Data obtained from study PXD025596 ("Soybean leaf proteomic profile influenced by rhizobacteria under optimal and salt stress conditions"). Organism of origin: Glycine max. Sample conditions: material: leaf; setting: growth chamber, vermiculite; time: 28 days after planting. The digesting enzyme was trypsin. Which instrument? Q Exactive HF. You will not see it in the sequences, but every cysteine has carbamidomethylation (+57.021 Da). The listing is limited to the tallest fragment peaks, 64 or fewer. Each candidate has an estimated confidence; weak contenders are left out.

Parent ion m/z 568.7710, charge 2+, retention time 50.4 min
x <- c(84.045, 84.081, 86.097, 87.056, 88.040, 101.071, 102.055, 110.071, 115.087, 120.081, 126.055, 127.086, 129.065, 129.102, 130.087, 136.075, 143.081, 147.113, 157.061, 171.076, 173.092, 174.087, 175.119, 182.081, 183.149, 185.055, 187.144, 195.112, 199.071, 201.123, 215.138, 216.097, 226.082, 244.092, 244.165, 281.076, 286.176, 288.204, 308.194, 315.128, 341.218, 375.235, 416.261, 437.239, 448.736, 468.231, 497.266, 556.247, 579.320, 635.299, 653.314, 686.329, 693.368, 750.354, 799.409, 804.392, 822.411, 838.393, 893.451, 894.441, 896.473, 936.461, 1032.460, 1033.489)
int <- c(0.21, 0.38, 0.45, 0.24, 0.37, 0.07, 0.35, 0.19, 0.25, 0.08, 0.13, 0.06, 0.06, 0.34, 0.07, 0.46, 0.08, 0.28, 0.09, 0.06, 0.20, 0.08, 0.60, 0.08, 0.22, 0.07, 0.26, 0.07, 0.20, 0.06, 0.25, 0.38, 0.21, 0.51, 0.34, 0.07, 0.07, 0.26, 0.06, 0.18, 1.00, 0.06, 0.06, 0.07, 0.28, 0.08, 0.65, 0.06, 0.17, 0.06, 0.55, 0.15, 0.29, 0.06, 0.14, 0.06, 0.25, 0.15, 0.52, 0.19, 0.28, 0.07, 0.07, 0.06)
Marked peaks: 175.12 -> y1; 288.20 -> y2; 416.26 -> y3; 579.32 -> y4; 693.37 -> y5; 822.41 -> y6; 893.45 -> y7; 244.09 -> b2; 315.13 -> b3; 804.39 -> y6-H2O; 226.08 -> b2-H2O; 87.06 -> a1; 216.10 -> a2; 84.05 -> Imm-E-H2O; 86.10 -> Imm-L/I; 101.07 -> Imm-Q; 102.06 -> Imm-E; 136.08 -> Imm-Y
Call: NEAENYQIR
Assignment confidence: secure, 99%
Lower-ranked matches: none
Formula: C47H73N15O18
Calculated monoisotopic mass: 1135.5258 Da
Bonds covered: 7 of 8
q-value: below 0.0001